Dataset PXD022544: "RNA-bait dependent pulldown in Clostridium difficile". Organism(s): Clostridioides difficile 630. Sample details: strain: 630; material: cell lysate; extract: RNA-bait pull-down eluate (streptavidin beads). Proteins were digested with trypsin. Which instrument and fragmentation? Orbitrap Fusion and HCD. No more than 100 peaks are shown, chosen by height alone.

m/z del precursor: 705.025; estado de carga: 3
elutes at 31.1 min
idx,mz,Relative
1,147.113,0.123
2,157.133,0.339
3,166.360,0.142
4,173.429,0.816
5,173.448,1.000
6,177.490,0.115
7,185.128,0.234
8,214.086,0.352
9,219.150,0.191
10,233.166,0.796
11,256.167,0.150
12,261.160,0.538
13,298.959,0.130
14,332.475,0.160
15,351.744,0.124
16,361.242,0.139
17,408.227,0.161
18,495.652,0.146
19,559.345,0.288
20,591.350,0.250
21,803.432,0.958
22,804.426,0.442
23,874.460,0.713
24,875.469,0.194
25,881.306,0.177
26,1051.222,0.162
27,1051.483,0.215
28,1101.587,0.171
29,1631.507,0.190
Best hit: LFFVTDAAM(ox)NLAPDTNTKK (prob. 0.90)
Modified residues: oxidation on M9 | Theoretical neutral mass: 2112.0561 Da | Backbone bonds with an ion: 7 of 18 | Protein: Phosphate butyryltransferase (ptb, Q18CK4) | Species: Clostridioides difficile | Residues the ladder does not order: L1-F2, V4-M9, N10-L11, P13-D14, T15-K18
Peak identities:
147.113: y1 +K
591.350: y5
803.432: y7 +PD
874.460: y8 +A
1101.587: y10 +NL
261.160: b2 +LF
408.227: b3 +F
233.166: a2
157.133: internal-LA-CO
185.128: internal-LA
875.469: y8 M+1